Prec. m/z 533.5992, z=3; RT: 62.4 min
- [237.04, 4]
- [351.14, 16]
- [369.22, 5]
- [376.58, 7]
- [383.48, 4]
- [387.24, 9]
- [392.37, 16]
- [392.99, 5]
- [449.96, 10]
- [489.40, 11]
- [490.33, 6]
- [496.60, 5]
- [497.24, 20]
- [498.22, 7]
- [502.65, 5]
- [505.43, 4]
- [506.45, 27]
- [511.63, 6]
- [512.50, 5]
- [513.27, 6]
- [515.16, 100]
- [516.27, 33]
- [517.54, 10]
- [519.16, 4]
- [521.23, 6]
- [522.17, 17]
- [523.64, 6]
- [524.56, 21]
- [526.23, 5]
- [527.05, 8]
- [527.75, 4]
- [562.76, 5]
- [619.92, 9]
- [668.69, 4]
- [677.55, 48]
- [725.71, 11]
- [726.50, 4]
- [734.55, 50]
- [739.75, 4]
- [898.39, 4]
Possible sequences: {"MNDNIIDVHSALEK": "99%"}
Formula: C67H111N19O24S | Precursor error: -0.8 ppm | Matched intensity: 42% | Cleavages seen: 8 of 13 | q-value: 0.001 | From protein: Borrelia oxidative stress regulator protein BosR (bosR, O51592) | Position in protein: 1-14
Assigned peaks: 392.37 y7^2 | 449.96 y8^2 | 506.45 y9^2 | 562.76 y10^2 | 619.92 y11^2 | 677.55 y12^2 | 734.55 y13^2 | 351.14 b6^2 | 527.05 b9^2 | 497.24 y9-H2O^2 | 725.71 y13-H2O^2 or y13-NH3^2 | 527.75 p-H2O^3

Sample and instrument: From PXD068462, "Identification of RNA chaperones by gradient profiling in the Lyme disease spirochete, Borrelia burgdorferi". The sample material stems from Borreliella burgdorferi. Gradient profiling of Borrelia burgdorferi lysate on a glycerol gradient to find RNA-binding proteins that co-sediment with small RNAs and nascent mRNAs. Proteins in each gradient fraction of one lysate were identified by label-free LC-MS/MS; candidate proteins were then tested for RNA chaperone activity in vitro. Sample conditions: run type: fraction series; strain: B31-5A4; material: cell lysate; medium: BSK-II medium; extract: glycerol gradient 10-40% fraction; fraction: fraction 1. Protease: trypsin. The instrument in this experiment was LTQ Orbitrap Velos; ions were fragmented by CID. Low-resolution MS/MS; allow 0.5 m/z on fragment masses.